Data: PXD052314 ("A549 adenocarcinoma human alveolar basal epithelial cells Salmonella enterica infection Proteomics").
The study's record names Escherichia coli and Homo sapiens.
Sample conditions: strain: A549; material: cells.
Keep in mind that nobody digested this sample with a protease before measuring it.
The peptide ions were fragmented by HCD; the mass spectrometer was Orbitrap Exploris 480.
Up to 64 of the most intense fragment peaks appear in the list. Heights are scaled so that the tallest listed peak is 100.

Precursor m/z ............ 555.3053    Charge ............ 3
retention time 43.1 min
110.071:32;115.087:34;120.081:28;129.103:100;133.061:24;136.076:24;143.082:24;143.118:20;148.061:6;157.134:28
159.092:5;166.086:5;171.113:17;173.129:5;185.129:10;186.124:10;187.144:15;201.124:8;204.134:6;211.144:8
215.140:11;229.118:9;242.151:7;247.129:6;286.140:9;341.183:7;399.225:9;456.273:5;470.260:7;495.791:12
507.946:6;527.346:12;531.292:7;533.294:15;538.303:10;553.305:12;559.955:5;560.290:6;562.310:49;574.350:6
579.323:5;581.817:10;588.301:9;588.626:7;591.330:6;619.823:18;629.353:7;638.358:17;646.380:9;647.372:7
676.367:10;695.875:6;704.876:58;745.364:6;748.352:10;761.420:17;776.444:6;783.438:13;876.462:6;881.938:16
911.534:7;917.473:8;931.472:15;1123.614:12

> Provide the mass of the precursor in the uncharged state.
From (m/z − 1.00728) × 3 we get 1662.894 Da.

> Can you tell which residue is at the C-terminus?
Aspartate (D).

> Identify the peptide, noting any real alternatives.
1. AALGLDPDKHLGKTLD - 0.99

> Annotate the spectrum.
  110.071 immonium H
  115.087 a2
  143.082 b2
  229.118 y2-H2O
  242.151 ALG internal
  247.129 y2
  286.140 GLD internal
  341.183 PDK internal
  399.225 LGLD internal
  456.273 y8++
  507.946 y14+++
  533.294 y5
  553.305 y10-H2O++
  562.310 y10++
  591.330 PDKHL internal
  619.823 y11++
  629.353 y6-NH3
  638.358 b7
  646.380 y6
  676.367 y12++
  695.875 y13-H2O++
  704.876 y13++
  761.420 y14++
  783.438 y7
  911.534 y8
  1123.614 y10